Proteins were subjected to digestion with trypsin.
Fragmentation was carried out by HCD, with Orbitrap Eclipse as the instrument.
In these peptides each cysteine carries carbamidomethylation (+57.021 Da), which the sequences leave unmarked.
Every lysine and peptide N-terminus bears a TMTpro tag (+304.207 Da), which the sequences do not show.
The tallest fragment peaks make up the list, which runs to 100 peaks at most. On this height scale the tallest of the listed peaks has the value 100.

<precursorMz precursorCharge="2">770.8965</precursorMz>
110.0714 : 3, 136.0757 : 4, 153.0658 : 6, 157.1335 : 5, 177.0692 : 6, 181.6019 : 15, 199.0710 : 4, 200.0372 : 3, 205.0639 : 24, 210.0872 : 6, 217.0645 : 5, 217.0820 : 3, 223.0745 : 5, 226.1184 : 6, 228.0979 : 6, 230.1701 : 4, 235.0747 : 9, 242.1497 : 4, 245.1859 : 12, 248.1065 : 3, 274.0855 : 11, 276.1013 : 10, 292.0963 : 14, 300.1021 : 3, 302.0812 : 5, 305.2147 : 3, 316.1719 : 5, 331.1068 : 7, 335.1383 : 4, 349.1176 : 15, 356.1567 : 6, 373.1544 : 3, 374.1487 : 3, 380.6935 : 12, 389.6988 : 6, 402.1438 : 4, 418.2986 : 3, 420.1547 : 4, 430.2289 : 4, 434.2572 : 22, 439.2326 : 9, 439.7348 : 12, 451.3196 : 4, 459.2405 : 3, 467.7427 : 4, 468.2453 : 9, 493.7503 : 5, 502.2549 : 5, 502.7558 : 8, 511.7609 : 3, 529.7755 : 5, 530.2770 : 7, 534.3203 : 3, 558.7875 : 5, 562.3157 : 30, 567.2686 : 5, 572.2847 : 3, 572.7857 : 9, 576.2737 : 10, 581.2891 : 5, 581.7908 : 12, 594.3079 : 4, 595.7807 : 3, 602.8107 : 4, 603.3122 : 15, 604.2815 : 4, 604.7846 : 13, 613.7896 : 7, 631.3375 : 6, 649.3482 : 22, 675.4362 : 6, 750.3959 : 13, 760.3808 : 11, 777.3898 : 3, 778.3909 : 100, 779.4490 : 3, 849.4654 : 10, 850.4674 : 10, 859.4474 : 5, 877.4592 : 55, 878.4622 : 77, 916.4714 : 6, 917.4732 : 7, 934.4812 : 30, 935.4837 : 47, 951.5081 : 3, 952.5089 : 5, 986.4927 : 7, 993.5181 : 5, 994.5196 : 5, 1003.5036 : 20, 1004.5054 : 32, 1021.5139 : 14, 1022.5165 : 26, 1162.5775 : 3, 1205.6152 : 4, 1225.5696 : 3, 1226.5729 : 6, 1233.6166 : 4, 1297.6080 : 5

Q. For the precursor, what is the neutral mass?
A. That works out to 1539.778 Da: (m/z − 1.00728) × 2.

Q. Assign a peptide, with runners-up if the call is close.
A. EQSEVGSM[Oxidation]GALL
Chance of being right: 99%

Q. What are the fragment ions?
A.
242.1497	int. GAL
245.1859	y2
274.0855	int. GSM[Oxidation]-H2O
276.1013	int. M[Oxidation]GA
292.0963	int. GSM[Oxidation]
305.2147	whole tag
349.1176	int. GSM[Oxidation]G
434.2572	b1
534.3203	a2
562.3157	b2
631.3375	b3-H2O
649.3482	b3
750.3959	a4
760.3808	b4-H2O
778.3909	b4
849.4654	a5
850.4674	a5 iso1
859.4474	b5-H2O
877.4592	b5
916.4714	b6-H2O
917.4732	b6-H2O iso1
934.4812	b6
993.5181	a7
994.5196	a7 iso1
1003.5036	b7-H2O
1021.5139	b7
1225.5696	b9